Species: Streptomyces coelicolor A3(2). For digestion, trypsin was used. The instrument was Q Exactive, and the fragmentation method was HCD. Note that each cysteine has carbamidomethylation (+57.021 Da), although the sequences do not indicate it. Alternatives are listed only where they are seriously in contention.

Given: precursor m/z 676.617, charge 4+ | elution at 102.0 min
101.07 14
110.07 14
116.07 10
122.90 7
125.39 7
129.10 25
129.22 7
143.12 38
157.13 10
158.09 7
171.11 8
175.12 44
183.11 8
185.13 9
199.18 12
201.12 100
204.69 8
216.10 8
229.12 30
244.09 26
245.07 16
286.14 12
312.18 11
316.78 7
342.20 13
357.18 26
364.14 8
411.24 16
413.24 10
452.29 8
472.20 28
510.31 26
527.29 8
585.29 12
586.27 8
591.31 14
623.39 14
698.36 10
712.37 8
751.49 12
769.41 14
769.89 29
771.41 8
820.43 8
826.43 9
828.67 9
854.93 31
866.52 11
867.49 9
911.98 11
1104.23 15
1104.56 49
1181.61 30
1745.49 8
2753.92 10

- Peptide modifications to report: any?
  No, none to report.

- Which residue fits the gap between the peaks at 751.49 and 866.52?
  A residue mass of 115.03, that of aspartate (D), matches the observed gap of 115.03.

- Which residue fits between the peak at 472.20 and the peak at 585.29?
  The gap amounts to 113.09; the matching residue is leucine or isoleucine (L/I) at residue mass 113.08.

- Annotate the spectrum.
  y1 +R (175.12), y2 +H (312.18), y3 +V (411.24), y4 +V (510.31), y5 +L (623.39), y6 +K (751.49), y7 +D (866.52), y10 +GEE (1181.61), y10++ (591.31), y12++ +EL (712.37), y13++ +D (769.89), y14++ +I (826.43), y15++ +G (854.93), b2 +DL (229.12), b3 +Q (357.18), b4 +D (472.20), b5 +I (585.29), b6 +I (698.36), b7 +A (769.41), y1-NH3 (158.09), a2 (201.12), internal LG-CO (143.12), internal IA-CO (157.13), internal LG (171.11), internal IA (185.13), internal QD-CO (216.10), internal QD (244.09), internal DE (245.07), internal GID (286.14), internal DII (342.20), internal DIIA (413.24), imm. Q (101.07), imm. H (110.07)

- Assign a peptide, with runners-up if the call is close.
  DLQDIIAILGIDELGEEDKLVVHR - very high

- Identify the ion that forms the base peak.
  The ion observed at m/z 201.12 is a2. It represents the first 2 residues (DL), charge 1+, minus CO.

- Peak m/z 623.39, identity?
  At m/z 623.39 the ion is y5, which denotes the last 5 residues (LVVHR), charge 1+.